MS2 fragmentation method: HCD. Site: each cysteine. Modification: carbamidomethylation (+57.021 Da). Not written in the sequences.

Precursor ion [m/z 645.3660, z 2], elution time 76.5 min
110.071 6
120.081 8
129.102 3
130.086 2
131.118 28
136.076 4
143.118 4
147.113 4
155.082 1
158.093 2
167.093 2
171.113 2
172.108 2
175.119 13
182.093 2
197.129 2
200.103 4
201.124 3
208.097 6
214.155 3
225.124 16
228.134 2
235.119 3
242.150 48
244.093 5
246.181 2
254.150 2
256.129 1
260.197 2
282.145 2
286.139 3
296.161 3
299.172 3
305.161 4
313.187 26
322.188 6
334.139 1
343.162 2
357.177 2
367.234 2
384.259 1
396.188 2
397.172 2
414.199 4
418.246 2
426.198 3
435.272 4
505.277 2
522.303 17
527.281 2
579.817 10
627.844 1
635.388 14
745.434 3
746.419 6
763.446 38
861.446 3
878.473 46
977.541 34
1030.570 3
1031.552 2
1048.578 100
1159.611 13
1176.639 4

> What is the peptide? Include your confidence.
LQAVDQLSLFR (prob. 99%)

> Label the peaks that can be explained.
| m/z | ion |
|---|---|
| 120.081 | Imm-F |
| 143.118 | internal-AV-CO |
| 158.093 | y1-NH3 |
| 171.113 | internal-AV |
| 172.108 | internal-QA-CO |
| 175.119 | y1 |
| 200.103 | internal-QA |
| 201.124 | internal-LS |
| 214.155 | a2 |
| 225.124 | b2-NH3 |
| 242.150 | b2 |
| 244.093 | internal-DQ |
| 286.139 | internal-AVD |
| 296.161 | b3-NH3 |
| 299.172 | internal-QAV |
| 305.161 | y2-NH3 |
| 313.187 | b3 |
| 322.188 | y2 |
| 343.162 | internal-VDQ |
| 357.177 | internal-DQL |
| 414.199 | internal-QAVD |
| 418.246 | y3-NH3 |
| 435.272 | y3 |
| 505.277 | y4-NH3 |
| 522.303 | y4 |
| 527.281 | b5 |
| 579.817 | y10-H2O(2+) |
| 635.388 | y5 |
| 745.434 | y6-H2O |
| 746.419 | y6-NH3 |
| 763.446 | y6 |
| 861.446 | y7-NH3 |
| 878.473 | y7 |
| 977.541 | y8 |
| 1030.570 | y9-H2O |
| 1031.552 | y9-NH3 |
| 1048.578 | y9 |
| 1159.611 | y10-NH3 |
| 1176.639 | y10 |

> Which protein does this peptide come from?
2-hydroxyacyl-CoA lyase 2 (ILVBL, A1L0T0), residues 160 to 170.

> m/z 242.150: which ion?
The annotation at m/z 242.150 is b2, which stands for the first 2 residues (LQ), charge 1+.

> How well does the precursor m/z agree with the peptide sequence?
The m/z should be 645.3642 in theory, so the error is +2.7 ppm.

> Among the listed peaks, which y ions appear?
y1, y2, y3, y4, y5, y6, y7, y8, y9 and y10.